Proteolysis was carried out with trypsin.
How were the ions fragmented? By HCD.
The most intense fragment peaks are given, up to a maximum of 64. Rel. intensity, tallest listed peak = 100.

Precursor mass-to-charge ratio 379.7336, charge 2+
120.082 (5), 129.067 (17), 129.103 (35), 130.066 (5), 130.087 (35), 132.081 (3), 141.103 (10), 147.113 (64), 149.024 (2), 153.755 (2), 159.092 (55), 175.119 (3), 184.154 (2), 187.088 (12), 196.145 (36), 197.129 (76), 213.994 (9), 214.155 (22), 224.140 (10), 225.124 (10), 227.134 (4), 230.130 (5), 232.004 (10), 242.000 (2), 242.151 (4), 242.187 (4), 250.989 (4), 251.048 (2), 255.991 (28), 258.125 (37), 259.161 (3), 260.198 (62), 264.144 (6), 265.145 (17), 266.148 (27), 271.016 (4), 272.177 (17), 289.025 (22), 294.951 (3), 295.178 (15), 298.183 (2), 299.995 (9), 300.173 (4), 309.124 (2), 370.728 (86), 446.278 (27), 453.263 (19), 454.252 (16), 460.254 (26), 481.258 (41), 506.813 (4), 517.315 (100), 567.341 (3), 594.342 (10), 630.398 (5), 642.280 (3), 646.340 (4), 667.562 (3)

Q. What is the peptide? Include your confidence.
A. {"QIAWIK": 0.98}

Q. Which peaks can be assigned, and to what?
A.
147.113: y1+
260.198: y2+
446.278: y3+
517.315: y4+
259.161: y4++
630.398: y5+
242.151: b2+
129.103: y1-H2O+
130.087: y1-NH3+
242.187: y2-H2O+
224.140: b2-H2O+
225.124: b2-NH3+
295.178: b3-H2O+
481.258: b4-H2O+
594.342: b5-H2O+
214.155: a2+
370.728: p-H2O++
230.130: int AW-CO
258.125: int AW
272.177: int WI-CO
300.173: int WI
159.092: immonium W

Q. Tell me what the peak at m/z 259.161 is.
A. Assignment for m/z 259.161: y4++, i.e. the last 4 residues (AWIK), charge 2+.